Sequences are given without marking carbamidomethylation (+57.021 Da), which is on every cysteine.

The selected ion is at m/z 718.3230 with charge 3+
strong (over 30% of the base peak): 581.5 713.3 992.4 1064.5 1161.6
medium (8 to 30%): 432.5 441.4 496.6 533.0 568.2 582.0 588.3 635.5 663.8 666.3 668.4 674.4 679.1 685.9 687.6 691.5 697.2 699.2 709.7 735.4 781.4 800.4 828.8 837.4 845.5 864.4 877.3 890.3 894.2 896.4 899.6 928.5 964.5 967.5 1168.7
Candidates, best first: {"SRENTM(+15.99)EQPPADDYAKER": 0.99}
PTMs: oxidation on M6; Monoisotopic mass: 2151.9491 Da; Explained intensity: 58%; Protein: Aspartate--tRNA ligase, cytoplasmic (DARS1, A0A6J0SJV2); Precursor neutral mass: 2151.947 Da; Order taken from the database: S1-T5, Y14-R18
Interpreted peaks: 1161.6 is y10, 581.5 is y10++, 992.4 is b8, 1064.5 is y9, 864.4 is b7, 666.3 is y5, 735.4 is b6, 533.0 is y9++, 781.4 is y6, 967.5 is y8, 896.4 is y7, 964.5 is a8, 588.3 is b5

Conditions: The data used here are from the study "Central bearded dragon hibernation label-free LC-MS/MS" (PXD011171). The sample is from Pogona vitticeps. Tissue homogenized in RIPA buffer with protease inhibitors, trypsin digestion, nanoLC C18 60 min gradient, Orbitrap Fusion Lumos positive DDA, HCD with ion-trap MS2, label-free quantification, Mascot search. Proteolysis was carried out with trypsin. Spectrometer: Orbitrap Fusion Lumos. The fragment scans are low resolution (about ±0.5 m/z).